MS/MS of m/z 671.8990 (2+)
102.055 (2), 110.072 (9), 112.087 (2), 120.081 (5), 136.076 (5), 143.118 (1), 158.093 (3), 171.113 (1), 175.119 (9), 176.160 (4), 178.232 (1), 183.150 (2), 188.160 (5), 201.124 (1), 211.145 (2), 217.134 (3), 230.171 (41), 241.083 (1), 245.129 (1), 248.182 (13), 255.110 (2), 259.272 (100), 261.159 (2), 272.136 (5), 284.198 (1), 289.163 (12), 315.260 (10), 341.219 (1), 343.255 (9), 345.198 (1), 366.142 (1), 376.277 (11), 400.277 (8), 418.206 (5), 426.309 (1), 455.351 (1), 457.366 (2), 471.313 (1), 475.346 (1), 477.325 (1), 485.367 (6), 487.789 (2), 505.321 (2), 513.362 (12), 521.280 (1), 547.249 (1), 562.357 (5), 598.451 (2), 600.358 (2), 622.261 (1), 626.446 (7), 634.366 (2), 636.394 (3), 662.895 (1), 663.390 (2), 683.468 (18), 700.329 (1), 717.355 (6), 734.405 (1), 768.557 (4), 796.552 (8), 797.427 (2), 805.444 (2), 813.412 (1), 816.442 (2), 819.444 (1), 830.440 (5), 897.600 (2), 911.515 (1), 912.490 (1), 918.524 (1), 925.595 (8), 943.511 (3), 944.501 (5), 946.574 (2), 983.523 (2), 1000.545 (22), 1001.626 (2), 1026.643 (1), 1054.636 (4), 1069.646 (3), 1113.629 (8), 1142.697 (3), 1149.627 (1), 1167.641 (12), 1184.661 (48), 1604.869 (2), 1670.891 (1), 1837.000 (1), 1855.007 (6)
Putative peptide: [TMT6plex]-IGLLGLEENR
Probability correct: 99%
Also possible: none
Molecular formula: C56[13C]4H104N15[15N]O18; Theoretical neutral mass: 1341.7819 Da; Error: +1.1 ppm; Intensity explained: 42%; Bond coverage: 9 of 9; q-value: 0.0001; Organism: Bacillus subtilis; Measured neutral mass: 1341.783 Da
Annotated peaks: 102.06 imm E; 112.09 imm R-NH3; 158.09 y1-NH3; 175.12 y1; 230.17 intact tag; 272.14 y2-NH3; 284.20 internal GLL; 289.16 y2; 315.26 a1; 341.22 internal GLLG; 343.26 b1; 400.28 b2; 418.21 y3; 485.37 a3; 513.36 b3; 547.25 y4; 598.45 a4; 626.45 b4; 662.90 precursor-H2O++; 663.39 precursor-NH3++; 683.47 b5; 700.33 y6-NH3; 717.36 y6; 768.56 a6; 796.55 b6; 813.41 y7-NH3; 830.44 y7; 897.60 a7; 925.60 b7; 983.52 y9-NH3; 1000.55 y9; 1026.64 a8; 1054.64 b8

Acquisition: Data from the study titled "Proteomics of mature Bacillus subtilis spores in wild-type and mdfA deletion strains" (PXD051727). The sample material stems from Bacillus subtilis PY79. Cleavage enzyme: trypsin. Instrument used: Orbitrap Fusion.